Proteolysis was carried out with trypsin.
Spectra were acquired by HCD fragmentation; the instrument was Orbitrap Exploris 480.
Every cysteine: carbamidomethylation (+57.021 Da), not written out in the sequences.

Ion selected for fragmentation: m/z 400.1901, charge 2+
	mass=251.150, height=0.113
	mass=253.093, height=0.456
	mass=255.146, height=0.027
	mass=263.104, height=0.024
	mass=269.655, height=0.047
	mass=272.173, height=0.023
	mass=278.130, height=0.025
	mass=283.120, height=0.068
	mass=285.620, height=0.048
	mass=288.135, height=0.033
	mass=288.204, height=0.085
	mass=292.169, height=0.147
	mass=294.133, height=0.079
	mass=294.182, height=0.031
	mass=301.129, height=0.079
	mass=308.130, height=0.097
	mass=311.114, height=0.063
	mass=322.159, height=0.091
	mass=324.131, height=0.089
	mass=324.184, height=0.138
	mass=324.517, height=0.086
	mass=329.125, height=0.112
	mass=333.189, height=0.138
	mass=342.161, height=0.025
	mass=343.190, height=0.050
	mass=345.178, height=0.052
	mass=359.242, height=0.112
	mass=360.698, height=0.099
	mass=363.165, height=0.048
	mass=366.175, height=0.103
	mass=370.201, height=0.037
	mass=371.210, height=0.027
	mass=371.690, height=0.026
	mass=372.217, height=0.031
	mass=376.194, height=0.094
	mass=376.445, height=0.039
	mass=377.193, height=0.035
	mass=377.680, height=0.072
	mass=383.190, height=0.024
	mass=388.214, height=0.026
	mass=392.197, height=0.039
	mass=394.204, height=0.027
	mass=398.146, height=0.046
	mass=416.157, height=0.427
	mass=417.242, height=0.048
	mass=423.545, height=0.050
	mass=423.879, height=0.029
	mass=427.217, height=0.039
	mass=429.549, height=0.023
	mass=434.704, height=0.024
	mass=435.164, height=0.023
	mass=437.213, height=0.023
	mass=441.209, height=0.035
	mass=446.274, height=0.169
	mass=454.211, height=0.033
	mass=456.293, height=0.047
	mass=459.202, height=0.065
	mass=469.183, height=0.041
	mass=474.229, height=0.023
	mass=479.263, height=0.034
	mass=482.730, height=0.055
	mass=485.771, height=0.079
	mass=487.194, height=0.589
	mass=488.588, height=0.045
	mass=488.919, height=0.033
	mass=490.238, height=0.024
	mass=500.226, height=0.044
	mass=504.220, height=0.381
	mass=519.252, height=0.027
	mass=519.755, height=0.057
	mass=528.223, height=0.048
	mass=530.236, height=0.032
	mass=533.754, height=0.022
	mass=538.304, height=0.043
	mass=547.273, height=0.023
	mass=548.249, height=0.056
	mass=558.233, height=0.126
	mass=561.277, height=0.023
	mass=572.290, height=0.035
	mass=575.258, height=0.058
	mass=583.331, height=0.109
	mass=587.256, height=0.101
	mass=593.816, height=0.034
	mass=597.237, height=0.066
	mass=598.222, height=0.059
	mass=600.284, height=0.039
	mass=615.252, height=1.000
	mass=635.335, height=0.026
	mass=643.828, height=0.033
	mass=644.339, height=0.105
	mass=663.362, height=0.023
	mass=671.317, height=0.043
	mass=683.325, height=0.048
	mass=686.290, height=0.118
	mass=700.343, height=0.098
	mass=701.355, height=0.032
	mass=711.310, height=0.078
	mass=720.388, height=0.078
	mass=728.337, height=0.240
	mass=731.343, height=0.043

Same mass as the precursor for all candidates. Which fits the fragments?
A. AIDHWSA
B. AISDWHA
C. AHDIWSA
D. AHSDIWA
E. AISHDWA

Candidate A: AIDHWSA.

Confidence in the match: high, 90%
Matched peaks: {"308.130": "y5^2", "363.165": "y3", "437.213": "b4", "500.226": "y4", "597.237": "y5-H2O", "615.252": "y5", "728.337": "y6"}